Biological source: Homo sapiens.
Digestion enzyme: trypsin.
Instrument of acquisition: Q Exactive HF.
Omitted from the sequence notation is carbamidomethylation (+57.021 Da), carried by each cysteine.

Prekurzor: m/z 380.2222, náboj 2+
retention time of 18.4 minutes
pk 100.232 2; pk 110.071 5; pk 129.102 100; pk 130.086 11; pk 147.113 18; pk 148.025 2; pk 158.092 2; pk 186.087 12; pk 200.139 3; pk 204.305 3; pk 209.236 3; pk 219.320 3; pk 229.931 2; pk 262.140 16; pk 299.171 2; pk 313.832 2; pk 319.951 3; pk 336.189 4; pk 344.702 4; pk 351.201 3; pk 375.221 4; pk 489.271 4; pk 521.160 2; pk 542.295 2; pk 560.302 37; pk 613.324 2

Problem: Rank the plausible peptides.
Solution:
#1 AKANLDK: secure

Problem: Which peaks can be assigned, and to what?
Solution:
147.11 y1
262.14 y2
375.22 y3
489.27 y4
560.30 y5
344.70 y6^2+
200.14 b2
613.32 b6
129.10 y1-H2O
130.09 y1-NH3
542.30 y5-H2O
336.19 y6-NH3^2+
158.09 int. AN-CO
186.09 int. AN
299.17 int. ANL

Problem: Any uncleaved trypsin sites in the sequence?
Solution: Yes; the enzyme missed 1, after K2.

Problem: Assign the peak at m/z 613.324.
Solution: What appears at m/z 613.324 is b6, namely the first 6 residues (AKANLD), charge 1+.

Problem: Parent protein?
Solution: Myosin-11 (MYH11, P35749), residues 1218 to 1224.

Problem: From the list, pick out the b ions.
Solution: b2 and b6.